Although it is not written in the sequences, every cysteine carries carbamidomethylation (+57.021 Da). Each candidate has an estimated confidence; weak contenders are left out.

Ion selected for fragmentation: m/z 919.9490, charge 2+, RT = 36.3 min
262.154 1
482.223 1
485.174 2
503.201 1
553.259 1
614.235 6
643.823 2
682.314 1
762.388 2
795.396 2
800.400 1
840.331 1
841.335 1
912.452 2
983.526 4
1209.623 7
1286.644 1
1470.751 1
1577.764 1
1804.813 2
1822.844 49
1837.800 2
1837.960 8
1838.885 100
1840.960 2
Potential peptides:
1) [-17.0265]-QQEIAFTDKLYAADSR, high, 90%
PTMs: cyclisation to pyroglutamate on the N-terminus; Formula: C81H123N21O28; Calculated monoisotopic mass: 1837.8846 Da; Error: -0.6 ppm; Cleavages seen: 7 of 15; Taxon: Escherichia coli; Order not shown by the fragments: Q1-Q2, F6-K9, Y11-D14, S15-R16
Matched peaks:
ion	m/z
y2	262.154
y6	682.314
y7	795.396
y11	1286.644
y11++	643.823
y13	1470.751
y14++	800.400
b4	482.223
b5	553.259
b14	1577.764
precursor	1838.885

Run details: Species listed for the study: Saccharomyces cerevisiae and Escherichia coli str. K-12 substr. W3110. Recorded for this sample: extract: newly synthesised protein eluate (amino acid-blocked streptavidin beads). The digestion used trypsin. The instrument was Bruker Daltonics timsTOF series.